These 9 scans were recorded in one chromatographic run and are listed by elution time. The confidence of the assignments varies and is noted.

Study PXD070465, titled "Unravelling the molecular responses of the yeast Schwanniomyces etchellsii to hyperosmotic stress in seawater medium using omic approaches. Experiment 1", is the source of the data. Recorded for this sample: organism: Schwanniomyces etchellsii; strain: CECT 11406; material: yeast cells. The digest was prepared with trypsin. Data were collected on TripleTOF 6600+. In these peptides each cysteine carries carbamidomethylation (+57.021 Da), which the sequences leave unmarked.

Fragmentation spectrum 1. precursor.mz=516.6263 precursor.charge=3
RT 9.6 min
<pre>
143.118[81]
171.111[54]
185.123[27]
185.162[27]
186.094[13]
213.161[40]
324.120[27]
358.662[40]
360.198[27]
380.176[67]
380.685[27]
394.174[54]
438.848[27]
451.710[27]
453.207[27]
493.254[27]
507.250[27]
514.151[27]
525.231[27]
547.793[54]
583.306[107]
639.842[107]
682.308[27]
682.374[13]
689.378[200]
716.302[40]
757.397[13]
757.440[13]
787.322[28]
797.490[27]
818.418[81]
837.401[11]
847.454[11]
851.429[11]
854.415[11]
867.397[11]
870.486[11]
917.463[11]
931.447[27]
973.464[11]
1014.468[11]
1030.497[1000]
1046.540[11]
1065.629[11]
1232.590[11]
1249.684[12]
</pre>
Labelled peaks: 143.118 -> a2, 171.111 -> b2, 547.793 -> y10 2+, 583.306 -> y11 2+, 639.842 -> y12 2+, 682.374 -> y6-H2O, 689.378 -> y13 2+, 757.397 -> y7, 870.486 -> y8
Rank 1: AVVLASHLGRPNGEK
P(correct): 90%
Other possibilities: none
Precursor mass error: -0.6 ppm

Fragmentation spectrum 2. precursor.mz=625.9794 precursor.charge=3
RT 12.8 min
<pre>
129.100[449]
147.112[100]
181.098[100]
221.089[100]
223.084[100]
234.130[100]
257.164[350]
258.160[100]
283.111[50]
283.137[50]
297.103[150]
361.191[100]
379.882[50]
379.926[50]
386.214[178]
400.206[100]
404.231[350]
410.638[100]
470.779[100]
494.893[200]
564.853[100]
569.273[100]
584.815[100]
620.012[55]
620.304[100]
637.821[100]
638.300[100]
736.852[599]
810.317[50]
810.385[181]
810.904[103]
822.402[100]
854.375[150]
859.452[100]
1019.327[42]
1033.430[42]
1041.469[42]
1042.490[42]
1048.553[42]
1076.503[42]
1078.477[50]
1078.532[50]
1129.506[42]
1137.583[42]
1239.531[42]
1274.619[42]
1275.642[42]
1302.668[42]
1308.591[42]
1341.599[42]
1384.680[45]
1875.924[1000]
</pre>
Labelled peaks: 129.100 -> y1-H2O, 147.112 -> y1, 257.164 -> b3, 386.214 -> b4-H2O, 404.231 -> b4, 620.304 -> p-NH3 3+, 736.852 -> y13 2+, 810.385 -> y14 2+, 854.375 -> y7, 1078.477 -> y9, 1274.619 -> y11, 1875.924 -> p
Rank 1: AGKFPTPVSHNDDLYSK
P(correct): 90%
Other possibilities: none
Precursor mass error: +0.0 ppm

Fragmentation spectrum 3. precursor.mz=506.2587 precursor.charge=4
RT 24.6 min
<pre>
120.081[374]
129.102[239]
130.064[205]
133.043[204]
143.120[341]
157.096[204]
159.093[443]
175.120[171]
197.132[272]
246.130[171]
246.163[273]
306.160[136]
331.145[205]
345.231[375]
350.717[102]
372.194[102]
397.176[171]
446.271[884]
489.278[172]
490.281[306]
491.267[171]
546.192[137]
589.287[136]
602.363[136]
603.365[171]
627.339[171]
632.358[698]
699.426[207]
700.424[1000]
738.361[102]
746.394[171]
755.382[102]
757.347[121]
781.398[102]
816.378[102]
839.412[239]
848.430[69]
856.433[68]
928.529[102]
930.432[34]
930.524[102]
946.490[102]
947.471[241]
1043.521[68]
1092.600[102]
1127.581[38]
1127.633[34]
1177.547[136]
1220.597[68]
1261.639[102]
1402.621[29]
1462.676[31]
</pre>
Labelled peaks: 133.043 -> imm C(cam), 143.120 -> a2, 159.093 -> imm W, 175.120 -> y1, 306.160 -> int. HPA, 331.145 -> b3, 345.231 -> y3, 446.271 -> y4, 589.287 -> b11 2+, 632.358 -> y5, 746.394 -> y6, 781.398 -> y14-NH3 2+, 839.412 -> b15 2+, 1127.581 -> y10, 1177.547 -> b11
Rank 1: VACIGAWHPANVNWTVAR
P(correct): 90%
Other possibilities: none
Precursor mass error: +0.2 ppm

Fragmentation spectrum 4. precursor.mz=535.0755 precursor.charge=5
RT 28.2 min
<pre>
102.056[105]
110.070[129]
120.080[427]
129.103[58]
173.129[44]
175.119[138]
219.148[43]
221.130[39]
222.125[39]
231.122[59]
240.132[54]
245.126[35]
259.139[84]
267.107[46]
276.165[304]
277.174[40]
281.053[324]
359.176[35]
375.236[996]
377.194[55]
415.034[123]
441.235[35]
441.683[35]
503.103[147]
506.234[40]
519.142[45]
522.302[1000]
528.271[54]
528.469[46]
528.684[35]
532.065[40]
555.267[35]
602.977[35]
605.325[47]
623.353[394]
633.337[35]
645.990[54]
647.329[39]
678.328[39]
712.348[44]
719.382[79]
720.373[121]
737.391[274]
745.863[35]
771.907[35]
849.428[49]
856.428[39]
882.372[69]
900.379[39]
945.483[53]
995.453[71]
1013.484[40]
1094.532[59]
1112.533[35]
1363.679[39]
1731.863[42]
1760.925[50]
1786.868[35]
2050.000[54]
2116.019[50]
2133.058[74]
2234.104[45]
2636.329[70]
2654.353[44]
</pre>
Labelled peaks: 102.056 -> a1, 110.070 -> imm H, 120.080 -> imm F, 175.119 -> y1, 240.132 -> b2-H2O, 259.139 -> y2-NH3, 267.107 -> int. HE, 276.165 -> y2, 375.236 -> y3, 377.194 -> b3-H2O, 441.683 -> b8-H2O 2+, 506.234 -> b4-H2O, 522.302 -> y4, 623.353 -> y5, 719.382 -> y6-H2O, 720.373 -> y6-NH3, 737.391 -> y6, 771.907 -> y13-NH3 2+, 882.372 -> b8-H2O, 900.379 -> b8, 995.453 -> b9-H2O, 1094.532 -> b10-H2O, 1112.533 -> b10
Rank 1: EKHEGGFDLVHIKDSLENTFVTR
P(correct): 90%
Other possibilities: none
Precursor mass error: +0.4 ppm

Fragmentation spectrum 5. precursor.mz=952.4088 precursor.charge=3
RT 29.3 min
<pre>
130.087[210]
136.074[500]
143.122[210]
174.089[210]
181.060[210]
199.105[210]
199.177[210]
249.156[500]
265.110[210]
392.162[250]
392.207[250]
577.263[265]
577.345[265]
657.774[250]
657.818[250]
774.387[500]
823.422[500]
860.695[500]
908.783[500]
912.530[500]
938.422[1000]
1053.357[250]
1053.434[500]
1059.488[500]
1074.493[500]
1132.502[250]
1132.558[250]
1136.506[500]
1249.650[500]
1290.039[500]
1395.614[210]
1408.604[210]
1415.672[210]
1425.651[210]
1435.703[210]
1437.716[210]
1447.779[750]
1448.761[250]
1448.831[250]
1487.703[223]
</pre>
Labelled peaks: 136.074 -> imm Y, 249.156 -> a2, 577.263 -> b10 2+, 774.387 -> b7, 938.422 -> y7, 1053.434 -> y8, 1290.039 -> y21 2+, 1395.614 -> b12-H2O
Rank 1: YIFGGHVSEYMEELM[Oxidation]DDDEEKFR
P(correct): 35%
Other possibilities: YIFGGHVSEYM[Oxidation]EELMDDDEEKFR, probability 25%
Positional isomers that this scan does not fully resolve.

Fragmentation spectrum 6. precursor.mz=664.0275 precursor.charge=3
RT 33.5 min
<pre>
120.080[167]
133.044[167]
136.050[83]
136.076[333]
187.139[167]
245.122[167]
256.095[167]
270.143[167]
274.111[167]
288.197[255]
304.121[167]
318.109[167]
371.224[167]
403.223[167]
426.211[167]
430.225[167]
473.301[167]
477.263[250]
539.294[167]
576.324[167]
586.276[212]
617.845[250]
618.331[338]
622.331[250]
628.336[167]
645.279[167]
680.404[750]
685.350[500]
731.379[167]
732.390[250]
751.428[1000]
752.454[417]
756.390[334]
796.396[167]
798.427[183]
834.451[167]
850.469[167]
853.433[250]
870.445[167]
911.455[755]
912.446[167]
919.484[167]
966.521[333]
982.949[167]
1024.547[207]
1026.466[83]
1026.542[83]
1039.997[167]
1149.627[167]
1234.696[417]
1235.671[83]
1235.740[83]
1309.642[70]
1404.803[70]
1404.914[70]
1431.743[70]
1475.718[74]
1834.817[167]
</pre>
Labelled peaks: 133.044 -> imm C(cam), 136.076 -> imm Y, 256.095 -> b3-H2O, 586.276 -> b6, 617.845 -> y11 2+, 680.404 -> y6, 685.350 -> b7, 751.428 -> y7, 756.390 -> b8, 850.469 -> y16-NH3 2+, 853.433 -> b9, 911.455 -> y8, 966.521 -> b10, 1024.547 -> y9, 1234.696 -> y11, 1404.803 -> y13
Rank 1: GTDLAQVAPILCAGITVYK
P(correct): 90%
Other possibilities: none
Precursor mass error: +0.1 ppm

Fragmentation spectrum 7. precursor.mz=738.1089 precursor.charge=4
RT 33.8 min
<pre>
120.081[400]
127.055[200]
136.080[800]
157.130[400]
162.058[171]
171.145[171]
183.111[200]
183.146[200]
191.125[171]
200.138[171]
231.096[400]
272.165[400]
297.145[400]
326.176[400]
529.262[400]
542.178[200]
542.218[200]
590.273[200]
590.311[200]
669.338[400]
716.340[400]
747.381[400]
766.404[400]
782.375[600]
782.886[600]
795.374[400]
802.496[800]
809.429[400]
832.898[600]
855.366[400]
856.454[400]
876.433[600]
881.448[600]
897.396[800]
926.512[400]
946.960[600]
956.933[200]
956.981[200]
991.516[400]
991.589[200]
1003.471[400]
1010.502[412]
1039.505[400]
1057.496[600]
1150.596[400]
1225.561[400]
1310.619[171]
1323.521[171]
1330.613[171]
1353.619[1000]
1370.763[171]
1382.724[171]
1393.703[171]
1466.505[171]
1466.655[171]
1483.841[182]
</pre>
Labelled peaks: 183.111 -> b2-H2O, 272.165 -> b3, 782.375 -> y13 2+, 832.898 -> y14 2+, 897.396 -> y7, 946.960 -> y16 2+, 1003.471 -> y17-H2O 2+, 1039.505 -> b10-H2O, 1057.496 -> b10, 1330.613 -> y23-H2O 2+, 1353.619 -> y11
Rank 1: LSAIYGGTYMLDTPIDEVIYDDDNKK
P(correct): 60%
Other possibilities: none

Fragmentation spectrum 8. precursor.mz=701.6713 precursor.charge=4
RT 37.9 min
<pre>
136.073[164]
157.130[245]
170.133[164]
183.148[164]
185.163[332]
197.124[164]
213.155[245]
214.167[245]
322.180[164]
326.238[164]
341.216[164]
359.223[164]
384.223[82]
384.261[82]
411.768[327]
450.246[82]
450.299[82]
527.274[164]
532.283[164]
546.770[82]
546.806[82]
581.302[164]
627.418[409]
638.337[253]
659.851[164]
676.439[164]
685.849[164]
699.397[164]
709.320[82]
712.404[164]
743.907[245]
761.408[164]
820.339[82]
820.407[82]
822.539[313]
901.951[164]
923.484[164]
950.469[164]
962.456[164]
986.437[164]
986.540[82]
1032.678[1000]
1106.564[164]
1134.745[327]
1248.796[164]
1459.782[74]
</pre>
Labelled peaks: 185.163 -> a2, 213.155 -> b2, 326.238 -> b3, 411.768 -> y8 2+, 699.397 -> b16-H2O 2+, 743.907 -> b17 2+, 822.539 -> y8, 1032.678 -> y10
Rank 1: VIIAGAGGAAHLPGMVAALTPLPVIGVPIK
P(correct): 60%
Other possibilities: none

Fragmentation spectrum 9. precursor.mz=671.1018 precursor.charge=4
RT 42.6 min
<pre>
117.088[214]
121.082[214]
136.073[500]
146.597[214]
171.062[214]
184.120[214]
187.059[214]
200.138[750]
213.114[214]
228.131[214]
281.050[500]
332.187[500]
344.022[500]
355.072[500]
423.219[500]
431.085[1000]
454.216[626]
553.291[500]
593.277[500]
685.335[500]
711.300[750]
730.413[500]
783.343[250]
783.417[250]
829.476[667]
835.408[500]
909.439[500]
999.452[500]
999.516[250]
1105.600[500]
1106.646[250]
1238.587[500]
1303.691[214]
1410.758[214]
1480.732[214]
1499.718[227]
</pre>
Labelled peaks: 200.138 -> a2, 228.131 -> b2, 454.216 -> int. PPMQ, 553.291 -> b5, 730.413 -> y7, 829.476 -> y8, 1105.600 -> y10
Rank 1: NIPPMQAGEPVLESIFEVDANGILK
P(correct): 40%
Other possibilities: NIPPM[Oxidation]QAGEPVLEAIFEVDANGILK, probability 20%
More than one peptide fits the precursor and some of the fragments.